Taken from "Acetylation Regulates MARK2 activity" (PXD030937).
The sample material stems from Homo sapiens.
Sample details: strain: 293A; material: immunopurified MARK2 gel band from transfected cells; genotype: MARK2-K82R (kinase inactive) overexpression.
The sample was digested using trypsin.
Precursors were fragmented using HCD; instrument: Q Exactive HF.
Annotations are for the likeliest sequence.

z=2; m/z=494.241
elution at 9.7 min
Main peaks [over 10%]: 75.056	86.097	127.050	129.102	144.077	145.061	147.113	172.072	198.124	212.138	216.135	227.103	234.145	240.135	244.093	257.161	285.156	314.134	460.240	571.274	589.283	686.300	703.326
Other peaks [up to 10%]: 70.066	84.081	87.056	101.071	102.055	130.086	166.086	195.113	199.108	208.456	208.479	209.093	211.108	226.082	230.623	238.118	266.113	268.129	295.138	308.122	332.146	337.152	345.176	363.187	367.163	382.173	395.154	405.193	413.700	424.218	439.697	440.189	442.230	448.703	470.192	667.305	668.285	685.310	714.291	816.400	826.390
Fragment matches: y1 +K = 147.113; y2 +S = 234.145; y3 +E = 363.187; y4 +P = 460.240; y4²⁺ = 230.623; y5 +E = 589.283; y6 +N = 703.326; b1 +[Carbamidomethyl]-N = 172.072; b2 +L = 285.156; y1-H2O = 129.102; y1-NH3 = 130.086; y2-H2O = 216.135; y3-H2O = 345.176; y4-H2O = 442.230; y5-H2O = 571.274; y6-H2O = 685.310; y6-NH3 = 686.300; b2-NH3 = 268.129; b3-NH3 = 382.173; a1 = 144.077; a2 = 257.161; internal EP-CO = 199.108; internal EP-H2O = 209.093; internal NE-H2O = 226.082; internal EP = 227.103; internal NE = 244.093; internal PES = 314.134; internal NEPE = 470.192; imm P = 70.066; imm K-NH3 = 84.081; imm L/I = 86.097; imm N = 87.056; imm E = 102.055
Ranking:
* [Carbamidomethyl]-NLNEPESK - fairly high, 85%
Chemical formula: C40H66N12O17 | Theoretical neutral mass: 986.4669 Da | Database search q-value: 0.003 | Protein match: Serine/threonine-protein kinase MARK2 (MARK2, Q7KZI7) | Protein positions: 655-662 | Stretches of unproven order: none